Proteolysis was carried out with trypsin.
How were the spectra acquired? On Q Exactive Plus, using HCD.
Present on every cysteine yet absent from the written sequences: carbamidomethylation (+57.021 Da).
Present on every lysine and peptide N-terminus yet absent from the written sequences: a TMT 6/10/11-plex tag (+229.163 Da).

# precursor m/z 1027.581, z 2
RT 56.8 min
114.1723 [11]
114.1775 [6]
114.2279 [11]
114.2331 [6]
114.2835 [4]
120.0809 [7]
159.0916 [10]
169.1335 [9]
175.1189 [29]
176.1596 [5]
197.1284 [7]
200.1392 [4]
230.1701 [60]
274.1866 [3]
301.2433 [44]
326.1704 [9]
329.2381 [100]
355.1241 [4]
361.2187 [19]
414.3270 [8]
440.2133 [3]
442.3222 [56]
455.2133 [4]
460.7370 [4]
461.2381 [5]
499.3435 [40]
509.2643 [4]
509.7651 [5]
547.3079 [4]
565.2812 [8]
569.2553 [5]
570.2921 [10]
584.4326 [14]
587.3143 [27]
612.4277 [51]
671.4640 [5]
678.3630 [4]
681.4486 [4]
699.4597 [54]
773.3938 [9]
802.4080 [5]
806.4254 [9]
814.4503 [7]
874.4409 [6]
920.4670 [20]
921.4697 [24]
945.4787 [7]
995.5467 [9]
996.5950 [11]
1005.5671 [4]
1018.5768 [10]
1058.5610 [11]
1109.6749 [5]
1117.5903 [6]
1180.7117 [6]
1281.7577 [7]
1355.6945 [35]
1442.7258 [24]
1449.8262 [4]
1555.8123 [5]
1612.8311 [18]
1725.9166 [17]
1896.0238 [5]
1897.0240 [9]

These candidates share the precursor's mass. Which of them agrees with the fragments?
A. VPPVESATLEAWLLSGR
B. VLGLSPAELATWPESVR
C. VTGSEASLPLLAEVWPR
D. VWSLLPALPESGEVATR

VLGLSPAELATWPESVR, choice B.

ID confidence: confident
Identified fragments:
175.1189  y1
274.1866  y2
361.2187  y3
587.3143  y5
773.3938  y6
874.4409  y7
945.4787  y8
1058.5610  y9
1355.6945  y12
1442.7258  y13
1555.8123  y14
1612.8311  y15
1725.9166  y16
329.2381  b1
442.3222  b2
499.3435  b3
612.4277  b4
699.4597  b5
996.5950  b8
1109.6749  b9
1180.7117  b10
1281.7577  b11
570.2921  y5-NH3
681.4486  b5-H2O
1449.8262  b12-H2O
301.2433  a1
414.3270  a2
584.4326  a4
671.4640  a5
1018.5768  precursor-H2O^2+
159.0916  Imm-W
230.1701  whole tag